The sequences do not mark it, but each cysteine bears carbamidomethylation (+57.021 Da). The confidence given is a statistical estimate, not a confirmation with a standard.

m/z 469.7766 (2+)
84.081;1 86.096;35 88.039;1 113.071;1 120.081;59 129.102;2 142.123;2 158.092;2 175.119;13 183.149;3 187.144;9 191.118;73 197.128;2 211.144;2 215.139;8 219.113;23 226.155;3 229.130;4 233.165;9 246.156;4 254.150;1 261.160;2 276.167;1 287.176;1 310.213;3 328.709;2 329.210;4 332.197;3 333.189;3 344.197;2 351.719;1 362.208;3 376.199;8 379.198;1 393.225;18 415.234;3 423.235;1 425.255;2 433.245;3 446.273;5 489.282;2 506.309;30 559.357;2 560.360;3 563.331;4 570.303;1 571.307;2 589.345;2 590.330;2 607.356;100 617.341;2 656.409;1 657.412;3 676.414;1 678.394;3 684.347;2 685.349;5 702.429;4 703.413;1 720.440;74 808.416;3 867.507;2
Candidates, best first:
#1 AFITLFAR - 99%
Formula: C46H71N11O10; Monoisotopic mass: 937.5385 Da; Error: +0.1 ppm; Intensity explained: 88%; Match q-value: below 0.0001; Source protein: Beta-carotene isomerase D27-like C-terminal domain-containing protein (KIW84_053164, A0A9D4WPP9); Taxon: Pisum sativum; Residues the ladder does not order: none
Fragment matches: {"L/I immonium": 86.096, "F immonium": 120.081, "y1-NH3+": 158.092, "y1+": 175.119, "IT-CO internal": 187.144, "a2+": 191.118, "IT-H2O internal": 197.128, "IT internal": 215.139, "b2+": 219.113, "y2-NH3+": 229.130, "FI-CO internal": 233.165, "y2+": 246.156, "FI internal": 261.160, "b3+": 332.197, "FIT-H2O internal": 344.197, "y6-H2O++": 351.719, "FIT internal": 362.208, "y3-NH3+": 376.199, "y3+": 393.225, "b4-H2O+": 415.234, "y7-H2O++": 425.255, "b4+": 433.245, "y4-NH3+": 489.282, "y4+": 506.309, "y5-H2O+": 589.345, "y5-NH3+": 590.330, "y5+": 607.356, "y6-H2O+": 702.429, "y6-NH3+": 703.413, "y6+": 720.440, "y7+": 867.507}

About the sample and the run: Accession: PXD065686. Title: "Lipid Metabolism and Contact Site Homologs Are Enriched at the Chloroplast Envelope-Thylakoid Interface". Taxon: Lathyrus oleraceus. Conditions of this sample: material: chloroplast membrane fraction; extract: sucrose gradient membrane fraction, in-gel tryptic digest. Protein cleavage by trypsin. Recorded on Orbitrap Eclipse.